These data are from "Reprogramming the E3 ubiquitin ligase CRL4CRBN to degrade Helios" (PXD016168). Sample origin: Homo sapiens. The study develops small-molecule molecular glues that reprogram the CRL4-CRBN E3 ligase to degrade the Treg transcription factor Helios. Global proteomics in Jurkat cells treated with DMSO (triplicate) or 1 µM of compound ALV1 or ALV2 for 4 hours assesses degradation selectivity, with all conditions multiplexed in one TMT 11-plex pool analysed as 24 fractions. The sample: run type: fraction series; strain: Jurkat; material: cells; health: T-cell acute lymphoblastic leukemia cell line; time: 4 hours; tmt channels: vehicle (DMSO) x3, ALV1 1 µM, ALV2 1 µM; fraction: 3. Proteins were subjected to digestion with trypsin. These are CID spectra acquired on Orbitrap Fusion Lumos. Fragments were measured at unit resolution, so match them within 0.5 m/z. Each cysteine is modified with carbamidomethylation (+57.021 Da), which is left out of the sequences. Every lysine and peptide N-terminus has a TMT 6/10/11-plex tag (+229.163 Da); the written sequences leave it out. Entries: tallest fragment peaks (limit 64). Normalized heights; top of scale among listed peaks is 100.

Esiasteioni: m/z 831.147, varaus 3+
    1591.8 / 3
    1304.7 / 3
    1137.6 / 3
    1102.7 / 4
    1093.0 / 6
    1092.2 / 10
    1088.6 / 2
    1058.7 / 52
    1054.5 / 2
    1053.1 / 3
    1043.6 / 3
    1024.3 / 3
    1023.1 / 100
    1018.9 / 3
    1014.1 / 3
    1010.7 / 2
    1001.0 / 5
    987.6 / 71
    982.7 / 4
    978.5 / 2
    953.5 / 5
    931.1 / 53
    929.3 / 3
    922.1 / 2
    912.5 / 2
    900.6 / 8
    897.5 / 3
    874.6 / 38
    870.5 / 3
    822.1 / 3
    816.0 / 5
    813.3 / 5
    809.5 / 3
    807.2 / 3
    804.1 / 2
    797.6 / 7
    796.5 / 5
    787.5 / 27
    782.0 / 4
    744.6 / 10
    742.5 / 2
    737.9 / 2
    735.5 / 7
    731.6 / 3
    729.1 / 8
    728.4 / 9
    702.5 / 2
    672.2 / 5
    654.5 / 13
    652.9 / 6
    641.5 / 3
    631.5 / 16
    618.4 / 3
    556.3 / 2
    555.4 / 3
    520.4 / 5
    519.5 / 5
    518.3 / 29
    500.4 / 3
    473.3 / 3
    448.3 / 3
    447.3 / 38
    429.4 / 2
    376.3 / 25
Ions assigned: y1 +K 376.3; y2 +A 447.3; y3 +A 518.3; y4 +L 631.5; y5 +L 744.6; y7 +GV 900.6; y12 2+ 702.5; b4 641.5; b5 +T 742.5; b6 +Q 870.5; b8 +AM[+15.9949] 1088.6; b10 +DT 1304.7; b10 2+ 652.9; b13 +STV 1591.8; b13 2+ 796.5; b15 2+ +GV 874.6; b16 2+ +L 931.1; b17 2+ +L 987.6; b18 2+ +A 1023.1; b19 2+ +A 1058.7; y2-H2O 429.4; b12-H2O 2+ 737.9; b13-H2O 2+ 787.5; b14-H2O 2+ 816.0; b16-H2O 2+ 922.1; b17-H2O 2+ 978.5; b18-H2O 2+ 1014.1; y2 13C 448.3; y3 13C 519.5
Best match: AVQLTQAM[+15.9949]DTSTVGVLLAAK (confident, 99%)
Modified residues: oxidation on M8; Share of listed intensity explained: 77%; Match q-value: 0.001; Protein match: Protein transport protein Sec31A (SEC31A, O94979); Taxon: Homo sapiens